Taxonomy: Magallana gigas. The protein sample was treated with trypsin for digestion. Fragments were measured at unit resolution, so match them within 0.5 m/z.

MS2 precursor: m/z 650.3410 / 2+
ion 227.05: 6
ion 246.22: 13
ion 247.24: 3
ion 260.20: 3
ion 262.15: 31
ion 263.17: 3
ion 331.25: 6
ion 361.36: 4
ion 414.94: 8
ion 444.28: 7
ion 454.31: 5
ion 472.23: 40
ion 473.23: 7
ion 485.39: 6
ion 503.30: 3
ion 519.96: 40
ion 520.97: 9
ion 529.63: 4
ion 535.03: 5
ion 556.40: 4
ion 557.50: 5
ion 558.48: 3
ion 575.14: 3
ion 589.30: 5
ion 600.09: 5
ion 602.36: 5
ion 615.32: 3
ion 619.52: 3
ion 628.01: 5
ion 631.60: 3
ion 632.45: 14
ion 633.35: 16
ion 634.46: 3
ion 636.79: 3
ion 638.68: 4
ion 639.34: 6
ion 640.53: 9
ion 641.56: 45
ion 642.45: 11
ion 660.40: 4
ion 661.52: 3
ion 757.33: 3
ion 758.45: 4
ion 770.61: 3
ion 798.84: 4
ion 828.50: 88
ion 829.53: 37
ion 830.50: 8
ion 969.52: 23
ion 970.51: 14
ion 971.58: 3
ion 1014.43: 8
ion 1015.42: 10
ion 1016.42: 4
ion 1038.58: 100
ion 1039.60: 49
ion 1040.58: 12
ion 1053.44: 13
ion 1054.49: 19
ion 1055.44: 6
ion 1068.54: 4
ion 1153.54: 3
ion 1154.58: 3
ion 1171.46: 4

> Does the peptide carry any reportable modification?
Yes, it is modified: carbamidomethylation on C2.

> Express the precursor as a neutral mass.
A neutral mass of 1298.667 Da follows from (m/z − 1.00728) × 2.

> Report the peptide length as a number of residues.
The peptide is 12 residues long.

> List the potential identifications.
TC[+57.0215]PIPAASQNIK
Chance of being right: 99%

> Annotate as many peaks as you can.
260.20	y2
589.30	y5
660.40	y6
828.50	y8
414.94	y8++
1038.58	y10
519.96	y10++
262.15	b2
472.23	b4
640.53	b6
1153.54	b11
485.39	y4-NH3
454.31	b4-H2O
444.28	a4
641.56	precursor-H2O++
473.23	b4 iso1
829.53	y8 iso1
1039.60	y10 iso1